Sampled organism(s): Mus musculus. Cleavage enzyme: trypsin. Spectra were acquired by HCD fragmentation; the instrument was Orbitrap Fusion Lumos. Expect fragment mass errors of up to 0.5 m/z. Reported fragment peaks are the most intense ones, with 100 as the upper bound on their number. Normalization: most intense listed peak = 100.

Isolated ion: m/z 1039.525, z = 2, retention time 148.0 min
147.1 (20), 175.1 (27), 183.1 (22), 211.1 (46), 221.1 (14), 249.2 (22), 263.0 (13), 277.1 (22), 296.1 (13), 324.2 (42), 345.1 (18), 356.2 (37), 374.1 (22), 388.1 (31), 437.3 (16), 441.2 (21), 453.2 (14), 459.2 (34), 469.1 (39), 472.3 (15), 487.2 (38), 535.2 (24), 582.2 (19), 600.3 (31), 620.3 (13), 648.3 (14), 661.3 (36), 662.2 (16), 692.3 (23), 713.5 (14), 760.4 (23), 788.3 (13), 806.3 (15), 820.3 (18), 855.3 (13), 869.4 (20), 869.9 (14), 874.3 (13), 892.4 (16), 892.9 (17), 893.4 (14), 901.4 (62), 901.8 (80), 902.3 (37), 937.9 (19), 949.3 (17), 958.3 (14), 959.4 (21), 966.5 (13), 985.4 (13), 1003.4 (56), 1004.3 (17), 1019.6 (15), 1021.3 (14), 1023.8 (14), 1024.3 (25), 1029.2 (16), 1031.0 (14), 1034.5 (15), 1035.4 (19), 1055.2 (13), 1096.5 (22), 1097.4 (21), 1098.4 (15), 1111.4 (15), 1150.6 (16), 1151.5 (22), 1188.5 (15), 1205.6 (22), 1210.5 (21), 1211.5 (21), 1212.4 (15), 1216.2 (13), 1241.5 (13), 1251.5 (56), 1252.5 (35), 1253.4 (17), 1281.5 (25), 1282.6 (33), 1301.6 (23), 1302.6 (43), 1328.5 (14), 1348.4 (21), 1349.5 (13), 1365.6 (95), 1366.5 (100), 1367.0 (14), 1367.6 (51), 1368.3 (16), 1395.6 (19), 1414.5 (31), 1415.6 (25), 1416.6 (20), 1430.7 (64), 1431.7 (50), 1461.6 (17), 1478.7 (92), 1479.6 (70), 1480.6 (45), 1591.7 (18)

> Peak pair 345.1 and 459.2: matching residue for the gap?
The match is asparagine (N): gap 114.1, residue mass 114.0.

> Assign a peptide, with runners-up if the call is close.
EFPLIINTM[+15.9949]GWVSDNGLR - 99%

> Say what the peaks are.
y1 at 175.1; y3 at 345.1; y4 at 459.2; y6 at 661.3; y7 at 760.4; y9 at 1003.4; y10 at 1150.6; y11 at 1251.5; y12 at 1365.6; y13 at 1478.7; y14 at 1591.7; y16^2 at 901.8; b2 at 277.1; b3 at 374.1; b4 at 487.2; b5 at 600.3; b6 at 713.5; y4-18 at 441.2; y9-18 at 985.4; y13-17 at 1461.6; b3-18 at 356.2; b4-18 at 469.1; b5-18 at 582.2; b11-17 at 1301.6; y6 iso1 at 662.2; y9 iso1 at 1004.3; y11 iso1 at 1252.5; y12 iso1 at 1366.5; y13 iso1 at 1479.6

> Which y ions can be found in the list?
y1, y3, y4, y6, y7, y9, y10, y11, y12, y13, y14 and y16.

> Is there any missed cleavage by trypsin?
There are none.